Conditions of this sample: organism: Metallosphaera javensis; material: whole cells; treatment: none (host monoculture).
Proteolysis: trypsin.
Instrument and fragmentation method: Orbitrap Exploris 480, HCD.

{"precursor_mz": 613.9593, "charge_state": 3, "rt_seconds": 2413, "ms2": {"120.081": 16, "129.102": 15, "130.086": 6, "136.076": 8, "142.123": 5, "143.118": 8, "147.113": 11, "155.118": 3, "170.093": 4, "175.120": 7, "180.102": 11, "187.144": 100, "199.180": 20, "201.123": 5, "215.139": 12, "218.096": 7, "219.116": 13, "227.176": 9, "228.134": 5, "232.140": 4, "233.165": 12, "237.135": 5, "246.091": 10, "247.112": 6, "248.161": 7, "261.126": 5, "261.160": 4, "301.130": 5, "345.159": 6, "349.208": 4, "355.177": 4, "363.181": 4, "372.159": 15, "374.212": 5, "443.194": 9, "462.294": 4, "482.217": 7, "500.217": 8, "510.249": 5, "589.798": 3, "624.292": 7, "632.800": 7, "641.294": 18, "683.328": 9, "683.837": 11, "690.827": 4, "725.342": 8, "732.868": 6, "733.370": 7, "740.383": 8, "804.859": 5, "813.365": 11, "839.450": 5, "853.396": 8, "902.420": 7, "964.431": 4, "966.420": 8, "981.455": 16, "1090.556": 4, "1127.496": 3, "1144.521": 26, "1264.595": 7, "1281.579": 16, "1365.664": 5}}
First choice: TINMVHYQQTNFMGR
Chance of being right: 0.99
Could also be: -
PTMs: none; Molecular formula: C79H122N24O23S2; Monoisotopic mass: 1838.8556 Da; Precursor error: +0.3 ppm; Cleavages seen: 12 of 14; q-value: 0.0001; Neutral mass: 1838.856 Da; Residues the ladder does not order: T1-I2, N3-M4
Fragment matches: 175.120 y_1, 232.140 y_2, 363.181 y_3, 510.249 y_4, 624.292 y_5, 725.342 y_6, 853.396 y_7, 981.455 y_8, 1144.521 y_9, 1281.579 y_10, 641.294 y_10 2+, 690.827 y_11 2+, 813.365 y_13 2+, 215.139 b_2, 247.112 y_4-NH3 2+, 964.431 y_8-NH3, 1127.496 y_9-NH3, 443.194 b_4-NH3, 187.144 a_2, 218.096 int NM-CO, 228.134 int IN, 237.135 int VH, 246.091 int NM, 301.130 int HY, 345.159 int NMV, 482.217 int NMVH, 120.081 imm(F), 136.076 imm(Y)
Probably co-isolated: ILM(ox)VTSSGGHVYDLTTK, 3+, precursor 613.32. Ions: 147.113 y_1, 227.176 b_2, 248.161 y_2, 349.208 y_3, 374.212 b_3, 462.294 y_4, 740.383 y_6, 839.450 y_7, 1090.556 y_10, 1365.664 y_13